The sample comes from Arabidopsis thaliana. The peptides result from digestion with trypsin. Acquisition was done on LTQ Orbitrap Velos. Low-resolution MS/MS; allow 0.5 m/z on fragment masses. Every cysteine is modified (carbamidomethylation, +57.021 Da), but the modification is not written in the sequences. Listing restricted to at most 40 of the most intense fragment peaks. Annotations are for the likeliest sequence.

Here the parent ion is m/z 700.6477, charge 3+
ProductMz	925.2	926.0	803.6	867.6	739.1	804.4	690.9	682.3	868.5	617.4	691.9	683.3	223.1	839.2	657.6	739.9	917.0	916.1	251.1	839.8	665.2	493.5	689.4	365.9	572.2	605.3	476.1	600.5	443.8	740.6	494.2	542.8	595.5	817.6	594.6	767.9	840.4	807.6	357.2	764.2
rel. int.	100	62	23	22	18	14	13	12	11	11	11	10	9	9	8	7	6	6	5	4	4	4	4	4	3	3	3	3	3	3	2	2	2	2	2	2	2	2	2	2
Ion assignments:
| m/z | ion |
|---|---|
| 223.1 | a2 |
| 251.1 | b2 |
| 365.9 | b3 |
| 443.8 | y7^2+ |
| 476.1 | b5-H2O |
| 494.2 | b5 |
| 542.8 | y9^2+ |
| 572.2 | y4 |
| 600.5 | y10^2+ |
| 617.4 | y16^3+ |
| 657.6 | y11^2+ |
| 739.1 | y12^2+ |
| 839.2 | y14^2+ |
| 867.6 | y15^2+ |
| 925.2 | y16^2+ |
Rank 1: SYN(+0.98)GAEYN(+0.98)DVVGKEPNWR
Match probability: 0.98
Chemical formula: C92H130N24O33
Calculated monoisotopic mass: 2098.9232 Da
Precursor error: -0.9 ppm
Intensity explained: 49%
Backbone bonds with an ion: 10 of 17
Residues the ladder does not order: S1-Y2, G12-E14, P15-R18